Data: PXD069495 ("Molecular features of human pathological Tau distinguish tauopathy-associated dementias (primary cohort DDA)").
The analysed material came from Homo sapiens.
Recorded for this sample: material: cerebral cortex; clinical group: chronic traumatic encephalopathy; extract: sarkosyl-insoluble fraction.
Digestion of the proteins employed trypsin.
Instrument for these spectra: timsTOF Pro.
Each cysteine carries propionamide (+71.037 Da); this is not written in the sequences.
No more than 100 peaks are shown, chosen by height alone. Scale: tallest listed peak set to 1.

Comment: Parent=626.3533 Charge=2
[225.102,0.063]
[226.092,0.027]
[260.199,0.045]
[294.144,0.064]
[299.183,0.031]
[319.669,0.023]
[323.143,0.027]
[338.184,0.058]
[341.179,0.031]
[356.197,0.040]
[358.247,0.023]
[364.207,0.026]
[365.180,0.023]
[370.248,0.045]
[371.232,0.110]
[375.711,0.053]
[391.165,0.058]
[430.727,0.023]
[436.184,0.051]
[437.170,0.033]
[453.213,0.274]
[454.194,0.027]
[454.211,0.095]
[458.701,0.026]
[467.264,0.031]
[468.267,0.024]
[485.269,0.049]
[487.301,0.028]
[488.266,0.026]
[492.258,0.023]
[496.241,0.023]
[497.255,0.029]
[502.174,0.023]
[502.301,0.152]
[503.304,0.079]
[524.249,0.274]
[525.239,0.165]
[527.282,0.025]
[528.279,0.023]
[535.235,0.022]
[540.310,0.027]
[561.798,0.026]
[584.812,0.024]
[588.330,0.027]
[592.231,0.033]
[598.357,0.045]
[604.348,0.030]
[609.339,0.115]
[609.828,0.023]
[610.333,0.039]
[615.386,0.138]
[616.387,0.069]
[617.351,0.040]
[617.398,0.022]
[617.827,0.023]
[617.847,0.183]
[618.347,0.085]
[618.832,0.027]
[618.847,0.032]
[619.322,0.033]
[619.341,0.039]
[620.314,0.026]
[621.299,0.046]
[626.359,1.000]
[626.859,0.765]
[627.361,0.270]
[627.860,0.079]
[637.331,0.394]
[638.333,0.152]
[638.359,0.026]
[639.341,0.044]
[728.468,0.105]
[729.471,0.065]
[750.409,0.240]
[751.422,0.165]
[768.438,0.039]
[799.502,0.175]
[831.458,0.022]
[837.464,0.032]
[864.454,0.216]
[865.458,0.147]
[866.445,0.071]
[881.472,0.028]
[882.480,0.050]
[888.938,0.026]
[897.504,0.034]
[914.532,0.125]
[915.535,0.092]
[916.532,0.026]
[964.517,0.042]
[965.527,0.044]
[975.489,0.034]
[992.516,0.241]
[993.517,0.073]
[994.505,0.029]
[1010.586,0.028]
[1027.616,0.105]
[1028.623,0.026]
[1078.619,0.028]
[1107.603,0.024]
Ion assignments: -
Candidates, best first: unknown
Precursor neutral mass: 1250.692 Da